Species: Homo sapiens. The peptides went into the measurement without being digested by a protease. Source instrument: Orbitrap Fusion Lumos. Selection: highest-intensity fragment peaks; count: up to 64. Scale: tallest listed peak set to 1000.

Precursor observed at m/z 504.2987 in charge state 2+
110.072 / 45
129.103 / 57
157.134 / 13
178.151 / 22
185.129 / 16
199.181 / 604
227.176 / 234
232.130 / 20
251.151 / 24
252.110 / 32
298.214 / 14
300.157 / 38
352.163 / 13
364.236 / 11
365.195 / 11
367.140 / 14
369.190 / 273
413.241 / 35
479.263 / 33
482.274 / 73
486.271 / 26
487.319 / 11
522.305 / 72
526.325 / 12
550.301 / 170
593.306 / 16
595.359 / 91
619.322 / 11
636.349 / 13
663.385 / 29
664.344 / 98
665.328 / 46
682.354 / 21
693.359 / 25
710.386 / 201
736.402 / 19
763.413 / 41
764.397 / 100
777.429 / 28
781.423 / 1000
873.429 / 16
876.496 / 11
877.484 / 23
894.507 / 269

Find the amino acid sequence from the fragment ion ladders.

For the precursor at m/z 504.2987 in charge state 2+, the neutral mass is 1006.583 Da.

y ladder (C-terminus first), start = water + proton (19.018):
y2 232.130: +213.112 = a mass that would fit G + R, or N + V
y3 369.190: +137.060 = H
y4 482.274: +113.084 = L/I
y5 595.359: +113.085 = L/I
y6 710.386: +115.027 = D
y7 781.423: +71.037 = A
y8 894.507: +113.084 = L/I
The whole peptide (MH+) lies 113.08 above the last y ion, matching L/I

Here is the b series, read from the N-terminus and starting from a proton (1.007):
b2 227.176: +226.169 = tentatively L/I + L/I
b3 298.214: +71.038 = A
b4 413.241: +115.027 = D
b5 526.325: +113.084 = L/I

Reading, N- to C-terminus: LLADLLH(213.112 Da) (unresolved stretches are given as masses). I and L are not distinguished.

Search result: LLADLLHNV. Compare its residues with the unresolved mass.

The gap of 213.112 is NV, calculated 213.111.
Whole peptide: calculated 1006.581 Da, measured 1006.583.

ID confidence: 0.99
Fragment annotation:
  110.072 imm H
  157.134 internal LA-CO
  185.129 internal LA
  199.181 a2+
  227.176 b2+
  232.130 y2+
  251.151 internal LH
  252.110 internal HN
  298.214 b3+
  300.157 internal LAD
  352.163 y3-NH3+
  364.236 internal LLH
  365.195 internal LHN
  369.190 y3+
  413.241 b4+
  479.263 internal DLLH
  482.274 y4+
  526.325 b5+
  595.359 y5+
  693.359 y6-NH3+
  710.386 y6+
  763.413 y7-H2O+
  764.397 y7-NH3+
  781.423 y7+
  876.496 y8-H2O+
  877.484 y8-NH3+
  894.507 y8+